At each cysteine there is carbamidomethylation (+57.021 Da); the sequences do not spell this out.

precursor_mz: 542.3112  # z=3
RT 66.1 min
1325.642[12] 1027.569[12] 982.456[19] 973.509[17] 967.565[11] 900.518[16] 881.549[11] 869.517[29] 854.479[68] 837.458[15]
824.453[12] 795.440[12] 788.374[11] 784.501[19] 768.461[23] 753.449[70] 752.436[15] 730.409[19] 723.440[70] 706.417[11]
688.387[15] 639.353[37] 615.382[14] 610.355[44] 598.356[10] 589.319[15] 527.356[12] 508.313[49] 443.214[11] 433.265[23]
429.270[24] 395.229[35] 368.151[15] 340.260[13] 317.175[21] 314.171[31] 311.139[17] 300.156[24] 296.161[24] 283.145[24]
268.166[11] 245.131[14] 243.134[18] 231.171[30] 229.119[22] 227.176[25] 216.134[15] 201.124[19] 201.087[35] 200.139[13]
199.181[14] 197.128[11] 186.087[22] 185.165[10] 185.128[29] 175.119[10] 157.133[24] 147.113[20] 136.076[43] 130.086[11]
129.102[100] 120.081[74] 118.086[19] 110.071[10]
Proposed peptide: GDIAKLPEIVELAEK (very likely)
Elemental formula: C73H125N17O24 | Precursor error: +2.1 ppm | Matched intensity: 13% | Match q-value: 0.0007 | Precursor neutral mass: 1623.912 Da
Peaks accounted for: 129.102: y1-H2O | 147.113: y1 | 688.387: y6 | 589.319: y5 | 1027.569: y9 | 824.453: b8 | 130.086: y1-NH3 | 598.356: b6

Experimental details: Digestion protease: trypsin. Source instrument: Orbitrap Exploris 480.